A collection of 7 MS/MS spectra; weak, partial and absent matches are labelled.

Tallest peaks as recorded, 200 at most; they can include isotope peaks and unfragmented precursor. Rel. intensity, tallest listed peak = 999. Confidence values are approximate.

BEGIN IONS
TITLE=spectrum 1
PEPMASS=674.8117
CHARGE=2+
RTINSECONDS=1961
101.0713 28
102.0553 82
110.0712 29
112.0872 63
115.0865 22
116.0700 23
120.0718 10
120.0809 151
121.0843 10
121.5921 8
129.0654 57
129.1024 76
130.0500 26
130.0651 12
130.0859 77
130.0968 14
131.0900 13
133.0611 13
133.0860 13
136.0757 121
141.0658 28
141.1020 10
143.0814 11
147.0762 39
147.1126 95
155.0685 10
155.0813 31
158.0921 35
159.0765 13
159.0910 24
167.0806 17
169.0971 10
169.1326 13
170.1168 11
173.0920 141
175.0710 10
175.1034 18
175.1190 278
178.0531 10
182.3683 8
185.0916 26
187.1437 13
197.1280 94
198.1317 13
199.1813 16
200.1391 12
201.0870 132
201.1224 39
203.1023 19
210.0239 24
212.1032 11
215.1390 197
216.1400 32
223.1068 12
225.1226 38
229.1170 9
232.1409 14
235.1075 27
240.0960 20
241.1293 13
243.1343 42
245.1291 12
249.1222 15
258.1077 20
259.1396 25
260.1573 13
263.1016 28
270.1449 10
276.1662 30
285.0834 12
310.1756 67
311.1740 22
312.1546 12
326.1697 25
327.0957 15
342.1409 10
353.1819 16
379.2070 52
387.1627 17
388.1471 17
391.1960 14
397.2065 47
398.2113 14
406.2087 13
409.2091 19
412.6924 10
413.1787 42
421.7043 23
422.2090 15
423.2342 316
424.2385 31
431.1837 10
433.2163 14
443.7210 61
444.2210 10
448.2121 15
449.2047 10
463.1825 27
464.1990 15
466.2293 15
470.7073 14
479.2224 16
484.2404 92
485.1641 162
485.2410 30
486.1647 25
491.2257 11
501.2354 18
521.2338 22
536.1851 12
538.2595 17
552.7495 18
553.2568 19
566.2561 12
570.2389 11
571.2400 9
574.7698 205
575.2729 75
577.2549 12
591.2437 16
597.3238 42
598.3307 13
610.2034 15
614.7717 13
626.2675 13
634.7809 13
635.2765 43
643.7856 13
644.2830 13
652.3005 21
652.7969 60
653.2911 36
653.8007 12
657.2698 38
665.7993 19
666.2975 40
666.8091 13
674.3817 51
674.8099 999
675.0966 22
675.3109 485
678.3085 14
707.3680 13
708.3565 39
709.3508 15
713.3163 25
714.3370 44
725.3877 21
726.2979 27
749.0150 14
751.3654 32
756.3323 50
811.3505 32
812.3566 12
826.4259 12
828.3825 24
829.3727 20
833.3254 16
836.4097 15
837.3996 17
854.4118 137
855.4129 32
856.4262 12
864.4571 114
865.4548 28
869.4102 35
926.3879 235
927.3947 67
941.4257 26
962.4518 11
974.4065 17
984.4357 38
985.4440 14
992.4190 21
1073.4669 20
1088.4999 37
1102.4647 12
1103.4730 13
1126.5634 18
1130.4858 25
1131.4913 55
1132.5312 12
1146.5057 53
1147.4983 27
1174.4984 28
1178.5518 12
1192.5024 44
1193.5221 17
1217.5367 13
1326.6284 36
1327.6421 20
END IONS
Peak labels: nothing assigned
Potential peptides: no confident match

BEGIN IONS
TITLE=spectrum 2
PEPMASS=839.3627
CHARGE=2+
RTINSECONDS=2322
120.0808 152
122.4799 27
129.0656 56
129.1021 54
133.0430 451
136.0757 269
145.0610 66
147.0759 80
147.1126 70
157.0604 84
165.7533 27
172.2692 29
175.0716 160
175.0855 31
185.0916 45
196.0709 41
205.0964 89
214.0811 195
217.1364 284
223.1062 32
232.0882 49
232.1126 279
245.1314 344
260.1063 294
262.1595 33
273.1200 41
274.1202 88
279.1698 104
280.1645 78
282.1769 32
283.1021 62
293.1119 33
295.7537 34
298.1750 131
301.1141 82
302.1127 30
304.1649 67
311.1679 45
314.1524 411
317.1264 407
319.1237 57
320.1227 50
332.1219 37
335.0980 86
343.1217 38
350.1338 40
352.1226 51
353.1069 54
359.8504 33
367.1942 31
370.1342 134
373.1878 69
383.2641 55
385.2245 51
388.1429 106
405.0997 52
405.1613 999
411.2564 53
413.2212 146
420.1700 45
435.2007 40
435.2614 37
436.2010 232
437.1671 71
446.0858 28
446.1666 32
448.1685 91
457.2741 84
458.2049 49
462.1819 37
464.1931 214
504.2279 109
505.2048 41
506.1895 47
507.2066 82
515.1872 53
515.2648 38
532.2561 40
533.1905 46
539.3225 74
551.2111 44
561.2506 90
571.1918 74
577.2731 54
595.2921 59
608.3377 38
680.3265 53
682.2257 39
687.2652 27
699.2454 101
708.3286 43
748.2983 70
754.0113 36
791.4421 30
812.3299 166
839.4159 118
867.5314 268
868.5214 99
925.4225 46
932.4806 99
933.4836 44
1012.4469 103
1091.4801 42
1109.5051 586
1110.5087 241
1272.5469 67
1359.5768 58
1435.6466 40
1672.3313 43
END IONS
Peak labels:
133.0430	C(cam) immonium
136.0757	Y immonium
175.0716	b2
205.0964	y1
157.0604	b2-H2O
301.1141	b4-H2O
147.0759	a2
1272.5469	b12
1359.5768	b13
319.1237	b4
420.1700	b5
302.1127	y2-NH3
Potential peptides: {"SSSGTC[Carbamidomethyl]KINSYSSNW": 0.45}

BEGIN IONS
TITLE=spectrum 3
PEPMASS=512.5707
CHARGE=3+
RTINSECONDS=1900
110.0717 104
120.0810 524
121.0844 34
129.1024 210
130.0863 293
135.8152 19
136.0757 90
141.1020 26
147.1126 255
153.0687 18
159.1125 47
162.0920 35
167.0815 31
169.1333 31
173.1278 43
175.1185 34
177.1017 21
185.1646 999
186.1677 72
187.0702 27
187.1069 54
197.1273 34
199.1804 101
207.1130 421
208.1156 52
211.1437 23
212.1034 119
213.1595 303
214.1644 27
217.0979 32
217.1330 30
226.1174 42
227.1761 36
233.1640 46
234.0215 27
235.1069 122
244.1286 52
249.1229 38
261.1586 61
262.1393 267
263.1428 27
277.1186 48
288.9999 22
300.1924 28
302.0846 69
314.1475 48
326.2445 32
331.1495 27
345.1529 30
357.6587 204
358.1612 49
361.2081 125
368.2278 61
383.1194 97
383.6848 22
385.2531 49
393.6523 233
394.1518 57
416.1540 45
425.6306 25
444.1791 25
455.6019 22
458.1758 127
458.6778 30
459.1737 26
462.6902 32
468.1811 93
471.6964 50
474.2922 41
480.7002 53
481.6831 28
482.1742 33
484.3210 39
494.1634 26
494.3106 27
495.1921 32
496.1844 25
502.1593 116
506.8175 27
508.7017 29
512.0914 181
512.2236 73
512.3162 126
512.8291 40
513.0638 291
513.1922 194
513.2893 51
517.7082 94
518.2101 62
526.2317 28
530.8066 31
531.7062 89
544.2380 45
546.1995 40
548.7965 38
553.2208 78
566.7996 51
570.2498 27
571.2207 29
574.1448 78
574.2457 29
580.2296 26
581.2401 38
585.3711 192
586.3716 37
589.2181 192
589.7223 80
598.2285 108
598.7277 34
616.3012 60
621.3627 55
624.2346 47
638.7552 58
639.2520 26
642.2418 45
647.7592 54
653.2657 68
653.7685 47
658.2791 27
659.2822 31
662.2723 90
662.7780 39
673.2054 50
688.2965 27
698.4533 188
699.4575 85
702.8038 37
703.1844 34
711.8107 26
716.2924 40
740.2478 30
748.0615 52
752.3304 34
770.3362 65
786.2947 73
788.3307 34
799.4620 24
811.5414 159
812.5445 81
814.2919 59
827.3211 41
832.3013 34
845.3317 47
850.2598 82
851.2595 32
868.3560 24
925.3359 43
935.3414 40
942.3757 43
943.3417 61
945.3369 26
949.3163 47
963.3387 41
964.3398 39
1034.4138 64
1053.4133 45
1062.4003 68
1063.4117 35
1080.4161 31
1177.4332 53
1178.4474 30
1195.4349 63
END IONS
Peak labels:
185.1646	a2
120.0810	F immonium
213.1595	b2
130.0863	y1-NH3
262.1393	y2
147.1126	y1
129.1024	y1-H2O
361.2081	y3
662.2723	y11^2+
786.2947	b7
186.1677	a2 13C
653.2657	y11-H2O^2+
1062.4003	b9
1034.4138	a9
621.3627	y5
480.7002	y8^2+
244.1286	y2-H2O
471.6964	y8-H2O^2+
653.7685	y11-H2O^2+ 13C
474.2922	y4
662.7780	y11^2+ 13C
702.8038	y12-H2O^2+
1063.4117	b9 13C
121.0844	F immonium 13C
300.1924	b3
214.1644	b2 13C
263.1428	y2 13C
711.8107	y12^2+
Potential peptides: {"LVSFEGDEFIVDK plus a calcium ion in place of two protons (+37.947 Da), site not determined": 0.90}

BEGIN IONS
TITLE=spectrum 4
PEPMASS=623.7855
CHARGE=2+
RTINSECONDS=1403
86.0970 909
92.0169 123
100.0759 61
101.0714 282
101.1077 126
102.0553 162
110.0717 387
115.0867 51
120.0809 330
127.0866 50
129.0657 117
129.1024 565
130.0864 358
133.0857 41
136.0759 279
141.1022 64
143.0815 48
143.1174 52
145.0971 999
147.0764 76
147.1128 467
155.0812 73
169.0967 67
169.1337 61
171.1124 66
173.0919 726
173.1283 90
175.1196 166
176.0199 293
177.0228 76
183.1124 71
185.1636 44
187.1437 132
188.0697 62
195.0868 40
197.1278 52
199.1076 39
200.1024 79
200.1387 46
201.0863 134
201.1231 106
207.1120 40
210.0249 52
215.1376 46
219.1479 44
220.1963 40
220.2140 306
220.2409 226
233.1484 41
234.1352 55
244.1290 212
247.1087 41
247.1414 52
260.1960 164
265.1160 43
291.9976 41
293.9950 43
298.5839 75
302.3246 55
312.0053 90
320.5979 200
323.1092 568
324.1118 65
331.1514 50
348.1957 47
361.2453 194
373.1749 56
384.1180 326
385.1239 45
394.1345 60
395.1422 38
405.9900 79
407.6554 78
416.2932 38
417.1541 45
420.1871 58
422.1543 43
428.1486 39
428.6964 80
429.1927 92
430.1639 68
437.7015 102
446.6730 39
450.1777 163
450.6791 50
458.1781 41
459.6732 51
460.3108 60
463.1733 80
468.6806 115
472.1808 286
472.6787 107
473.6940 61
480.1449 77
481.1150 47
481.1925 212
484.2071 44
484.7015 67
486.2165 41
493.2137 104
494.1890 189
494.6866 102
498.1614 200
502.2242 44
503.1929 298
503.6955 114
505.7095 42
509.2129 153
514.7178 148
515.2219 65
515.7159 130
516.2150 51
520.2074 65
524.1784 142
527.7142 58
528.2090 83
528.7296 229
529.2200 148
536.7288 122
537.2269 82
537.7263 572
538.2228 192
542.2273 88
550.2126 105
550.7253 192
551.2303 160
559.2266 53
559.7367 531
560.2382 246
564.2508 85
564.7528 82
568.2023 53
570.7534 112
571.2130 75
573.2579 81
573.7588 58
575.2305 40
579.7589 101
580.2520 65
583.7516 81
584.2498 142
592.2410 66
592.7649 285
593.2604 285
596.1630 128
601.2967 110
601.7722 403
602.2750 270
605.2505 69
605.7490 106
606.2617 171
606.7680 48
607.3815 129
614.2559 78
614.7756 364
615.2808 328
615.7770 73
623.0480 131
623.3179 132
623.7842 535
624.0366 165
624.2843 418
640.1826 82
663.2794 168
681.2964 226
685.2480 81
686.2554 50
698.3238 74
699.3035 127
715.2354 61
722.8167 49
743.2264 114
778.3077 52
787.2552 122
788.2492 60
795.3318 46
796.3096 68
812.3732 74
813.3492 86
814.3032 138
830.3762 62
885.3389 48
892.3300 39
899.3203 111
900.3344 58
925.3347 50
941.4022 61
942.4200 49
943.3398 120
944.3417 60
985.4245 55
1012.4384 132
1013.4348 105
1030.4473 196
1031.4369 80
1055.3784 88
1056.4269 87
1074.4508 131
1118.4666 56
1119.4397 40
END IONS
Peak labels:
145.0971	a2
86.0970	L/I immonium
173.0919	b2
129.1024	y1-H2O
623.7842	p^2+
147.1128	y1
624.2843	p^2+ 13C
614.7756	p-H2O^2+
130.0864	y1-NH3
120.0809	F immonium
615.2808	p-H2O^2+ 13C
244.1290	b3
361.2453	y3
260.1960	y2
102.0553	E immonium
607.3815	y5
101.1077	K immonium
787.2552	b7
493.2137	y8-H2O^2+
437.7015	y7^2+
429.1927	y7-NH3^2+
564.2508	y10-H2O^2+
564.7528	y10-H2O^2+ 13C
640.1826	b6
573.2579	y10^2+
428.6964	y7-H2O^2+
155.0812	b2-H2O
615.7770	p-H2O^2+ 13C2
460.3108	y4
573.7588	y10^2+ 13C
373.1749	b4
985.4245	y8-H2O
502.2242	y8^2+
Potential peptides: {"TAAENDFVTLK + a calcium ion in place of two protons (+37.947 Da) (site open)": 0.90}

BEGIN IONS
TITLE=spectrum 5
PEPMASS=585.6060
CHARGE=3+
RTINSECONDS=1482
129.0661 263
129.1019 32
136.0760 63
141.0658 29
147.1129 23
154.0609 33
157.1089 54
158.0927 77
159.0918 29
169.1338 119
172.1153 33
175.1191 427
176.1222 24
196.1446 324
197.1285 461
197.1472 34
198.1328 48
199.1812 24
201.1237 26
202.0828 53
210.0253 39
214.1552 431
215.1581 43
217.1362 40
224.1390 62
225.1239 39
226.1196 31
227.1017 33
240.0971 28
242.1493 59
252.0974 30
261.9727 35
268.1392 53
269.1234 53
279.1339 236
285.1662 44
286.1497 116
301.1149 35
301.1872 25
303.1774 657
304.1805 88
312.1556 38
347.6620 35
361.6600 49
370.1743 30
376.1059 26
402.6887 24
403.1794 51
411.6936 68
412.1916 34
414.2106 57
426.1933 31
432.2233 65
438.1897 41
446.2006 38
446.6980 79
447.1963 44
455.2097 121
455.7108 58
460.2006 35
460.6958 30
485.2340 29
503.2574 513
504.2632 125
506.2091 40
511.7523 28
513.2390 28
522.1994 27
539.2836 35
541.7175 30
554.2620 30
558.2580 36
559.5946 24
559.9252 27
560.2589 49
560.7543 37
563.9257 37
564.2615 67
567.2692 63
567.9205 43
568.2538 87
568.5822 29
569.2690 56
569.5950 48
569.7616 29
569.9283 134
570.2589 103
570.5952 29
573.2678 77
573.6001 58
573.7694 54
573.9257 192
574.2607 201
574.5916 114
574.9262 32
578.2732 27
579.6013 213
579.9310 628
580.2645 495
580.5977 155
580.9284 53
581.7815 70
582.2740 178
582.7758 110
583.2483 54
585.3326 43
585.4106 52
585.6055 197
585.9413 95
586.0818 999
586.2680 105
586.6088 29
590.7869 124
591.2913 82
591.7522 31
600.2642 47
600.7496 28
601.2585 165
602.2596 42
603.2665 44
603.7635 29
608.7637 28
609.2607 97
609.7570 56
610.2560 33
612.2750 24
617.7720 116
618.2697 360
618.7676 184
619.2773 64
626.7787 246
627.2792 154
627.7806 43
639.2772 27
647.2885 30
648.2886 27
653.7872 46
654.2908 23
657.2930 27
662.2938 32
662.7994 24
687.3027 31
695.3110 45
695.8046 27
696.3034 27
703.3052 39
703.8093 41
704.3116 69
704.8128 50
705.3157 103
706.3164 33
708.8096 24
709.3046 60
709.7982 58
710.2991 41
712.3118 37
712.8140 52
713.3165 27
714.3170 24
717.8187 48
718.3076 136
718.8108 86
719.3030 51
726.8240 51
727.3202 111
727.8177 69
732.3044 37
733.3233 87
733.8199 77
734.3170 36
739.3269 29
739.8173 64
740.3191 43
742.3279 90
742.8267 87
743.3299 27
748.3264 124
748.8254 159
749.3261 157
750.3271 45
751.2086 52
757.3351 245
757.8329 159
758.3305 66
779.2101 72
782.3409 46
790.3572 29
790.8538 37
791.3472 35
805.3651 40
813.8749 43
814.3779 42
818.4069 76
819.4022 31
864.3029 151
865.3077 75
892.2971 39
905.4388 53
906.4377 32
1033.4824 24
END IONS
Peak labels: nothing assigned
Potential peptides: unknown

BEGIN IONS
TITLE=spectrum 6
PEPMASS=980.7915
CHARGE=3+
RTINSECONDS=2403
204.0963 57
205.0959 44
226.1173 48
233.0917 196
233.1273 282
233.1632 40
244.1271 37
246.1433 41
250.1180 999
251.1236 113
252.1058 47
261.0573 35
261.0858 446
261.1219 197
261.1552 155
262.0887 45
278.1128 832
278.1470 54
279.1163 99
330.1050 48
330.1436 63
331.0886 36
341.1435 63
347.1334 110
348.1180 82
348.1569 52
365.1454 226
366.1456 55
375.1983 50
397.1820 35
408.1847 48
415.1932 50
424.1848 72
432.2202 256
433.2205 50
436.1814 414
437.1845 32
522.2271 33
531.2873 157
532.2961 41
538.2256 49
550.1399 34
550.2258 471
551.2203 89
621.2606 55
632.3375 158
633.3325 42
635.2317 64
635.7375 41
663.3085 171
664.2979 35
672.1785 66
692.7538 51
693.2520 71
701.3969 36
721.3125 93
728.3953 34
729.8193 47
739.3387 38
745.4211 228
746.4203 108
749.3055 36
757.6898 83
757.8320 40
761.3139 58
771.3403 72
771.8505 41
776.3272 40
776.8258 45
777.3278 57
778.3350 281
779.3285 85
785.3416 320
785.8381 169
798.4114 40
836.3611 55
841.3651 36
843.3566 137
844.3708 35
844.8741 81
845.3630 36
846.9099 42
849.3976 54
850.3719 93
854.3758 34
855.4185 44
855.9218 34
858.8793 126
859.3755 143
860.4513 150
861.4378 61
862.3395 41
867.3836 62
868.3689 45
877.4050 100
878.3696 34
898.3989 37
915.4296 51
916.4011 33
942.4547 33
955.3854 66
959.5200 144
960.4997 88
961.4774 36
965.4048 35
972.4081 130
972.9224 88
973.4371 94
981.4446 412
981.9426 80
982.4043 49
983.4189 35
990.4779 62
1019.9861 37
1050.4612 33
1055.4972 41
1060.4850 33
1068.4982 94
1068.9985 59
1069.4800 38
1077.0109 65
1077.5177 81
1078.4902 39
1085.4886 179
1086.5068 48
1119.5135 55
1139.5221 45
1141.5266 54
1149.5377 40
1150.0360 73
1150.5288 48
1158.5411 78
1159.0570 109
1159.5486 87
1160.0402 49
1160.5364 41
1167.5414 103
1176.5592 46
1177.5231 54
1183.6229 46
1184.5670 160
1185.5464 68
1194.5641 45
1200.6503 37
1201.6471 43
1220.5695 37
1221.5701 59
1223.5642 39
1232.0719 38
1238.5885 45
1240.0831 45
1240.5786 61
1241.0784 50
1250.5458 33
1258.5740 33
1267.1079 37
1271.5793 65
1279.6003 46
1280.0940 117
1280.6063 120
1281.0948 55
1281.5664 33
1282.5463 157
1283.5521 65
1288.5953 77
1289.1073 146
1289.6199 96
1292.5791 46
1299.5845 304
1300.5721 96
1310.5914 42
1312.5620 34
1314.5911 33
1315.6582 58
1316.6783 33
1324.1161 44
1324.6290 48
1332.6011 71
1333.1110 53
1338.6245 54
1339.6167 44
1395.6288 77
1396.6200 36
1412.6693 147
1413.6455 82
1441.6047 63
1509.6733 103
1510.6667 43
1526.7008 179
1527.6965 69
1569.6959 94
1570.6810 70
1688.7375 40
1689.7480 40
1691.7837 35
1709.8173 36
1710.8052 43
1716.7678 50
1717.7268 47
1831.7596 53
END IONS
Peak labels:
250.1180	a2
278.1128	b2
261.0858	b2-NH3
432.2202	y4
745.4211	y7
365.1454	b3
632.3375	y6
531.2873	y5
261.1552	y2
860.4513	y8
1289.1073	y22^2+ 13C
959.5200	y9
1280.6063	y22-NH3^2+ 13C
1280.0940	y22-NH3^2+
251.1236	a2 13C
347.1334	b3-H2O
746.4203	y7 13C
279.1163	b2 13C
1289.6199	y22^2+ 13C2
1068.4982	y19-NH3^2+
1413.6455	y24^2+
348.1180	b3-NH3
1077.5177	y19^2+ 13C
1158.5411	y20^2+
1288.5953	y22^2+
1150.0360	y20-NH3^2+
424.1848	internal PYY
1077.0109	y19^2+
330.1436	internal YSP-H2O
1240.5786	y21^2+ 13C
1068.9985	y19-NH3^2+ 13C
1315.6582	y12
366.1456	b3 13C
348.1569	internal YSP
1241.0784	y21^2+ 13C2
415.1932	y4-NH3
433.2205	y4 13C
375.1983	y3
538.2256	internal PYYN
982.4043	b16-H2O^2+
1150.5288	y20-NH3^2+ 13C
1279.6003	y22-H2O^2+
1183.6229	y11-NH3
1240.0831	y21^2+
262.0887	b2-NH3 13C
855.4185	y15^2+
1201.6471	y11 13C
846.9099	y15-NH3^2+
862.3395	b14-NH3^2+
1149.5377	y20-H2O^2+
244.1271	y2-NH3
1019.9861	y18^2+
1200.6503	y11
1709.8173	y15
728.3953	y7-NH3
855.9218	y15^2+ 13C
Potential peptides: {"NYSPYYNTIDDLKDQIVDLTVGNNK + a calcium ion in place of two protons (+37.947 Da) (site open)": 0.90}

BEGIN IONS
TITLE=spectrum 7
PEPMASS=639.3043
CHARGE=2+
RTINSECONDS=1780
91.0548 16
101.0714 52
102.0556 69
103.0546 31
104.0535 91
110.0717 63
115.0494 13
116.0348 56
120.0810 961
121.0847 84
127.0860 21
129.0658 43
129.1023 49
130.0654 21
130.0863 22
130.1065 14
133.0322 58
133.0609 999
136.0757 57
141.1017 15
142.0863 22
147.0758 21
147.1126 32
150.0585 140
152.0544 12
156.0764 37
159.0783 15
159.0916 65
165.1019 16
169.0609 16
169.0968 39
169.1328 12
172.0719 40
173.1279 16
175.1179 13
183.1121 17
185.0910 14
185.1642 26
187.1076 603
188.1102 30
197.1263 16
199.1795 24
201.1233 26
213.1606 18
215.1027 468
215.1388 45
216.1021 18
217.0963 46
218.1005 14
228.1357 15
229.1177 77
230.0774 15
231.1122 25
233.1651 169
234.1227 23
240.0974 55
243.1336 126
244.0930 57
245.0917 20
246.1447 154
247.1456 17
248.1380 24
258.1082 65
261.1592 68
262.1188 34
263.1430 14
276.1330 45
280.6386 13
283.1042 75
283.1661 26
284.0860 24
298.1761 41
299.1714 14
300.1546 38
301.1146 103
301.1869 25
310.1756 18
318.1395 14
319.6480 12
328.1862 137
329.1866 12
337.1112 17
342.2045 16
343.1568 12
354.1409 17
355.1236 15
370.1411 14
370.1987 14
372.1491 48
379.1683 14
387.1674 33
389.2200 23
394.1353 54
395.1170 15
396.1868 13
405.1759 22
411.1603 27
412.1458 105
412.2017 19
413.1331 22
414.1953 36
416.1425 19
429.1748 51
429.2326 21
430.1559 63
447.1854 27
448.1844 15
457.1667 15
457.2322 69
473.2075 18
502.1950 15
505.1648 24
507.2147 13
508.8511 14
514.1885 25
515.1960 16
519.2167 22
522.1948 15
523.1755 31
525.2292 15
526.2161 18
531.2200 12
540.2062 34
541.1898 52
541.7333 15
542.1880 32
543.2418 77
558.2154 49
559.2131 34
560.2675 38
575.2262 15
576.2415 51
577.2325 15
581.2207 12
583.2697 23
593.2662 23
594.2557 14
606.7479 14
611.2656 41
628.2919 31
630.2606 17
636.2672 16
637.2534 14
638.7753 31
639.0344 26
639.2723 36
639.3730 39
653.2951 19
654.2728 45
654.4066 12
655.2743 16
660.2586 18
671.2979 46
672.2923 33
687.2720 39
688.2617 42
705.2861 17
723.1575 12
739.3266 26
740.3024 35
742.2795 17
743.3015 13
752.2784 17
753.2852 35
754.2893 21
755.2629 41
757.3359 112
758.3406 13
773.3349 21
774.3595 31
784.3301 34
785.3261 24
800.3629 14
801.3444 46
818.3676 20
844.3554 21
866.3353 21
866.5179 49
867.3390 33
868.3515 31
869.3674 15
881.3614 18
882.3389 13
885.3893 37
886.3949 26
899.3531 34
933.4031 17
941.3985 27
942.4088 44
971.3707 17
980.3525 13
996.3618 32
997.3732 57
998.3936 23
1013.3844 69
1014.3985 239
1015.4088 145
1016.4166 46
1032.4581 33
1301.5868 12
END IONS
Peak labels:
187.1076	a2
215.1027	b2
543.2418	b5
102.0556	E immonium
261.1592	y2
101.0714	Q immonium
129.1023	y1-H2O
654.2728	b6-H2O
414.1953	b4
672.2923	b6
147.1126	y1
188.1102	a2 13C
130.0863	y1-NH3
526.2161	b5-NH3
655.2743	b6-H2O 13C
525.2292	b5-H2O
130.1065	y1-H2O 13C
396.1868	b4-H2O
Potential peptides: {"DVAQEEKESNK via the M+1 peak": 0.30}

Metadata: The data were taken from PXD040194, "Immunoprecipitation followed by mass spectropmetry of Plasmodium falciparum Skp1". The biological material was derived from Plasmodium falciparum 3D7. The study characterises Cullin-RING E3 ubiquitin ligases of the malaria parasite Plasmodium falciparum. Proteins were proteolysed with trypsin. Measured on Q Exactive HF (HCD).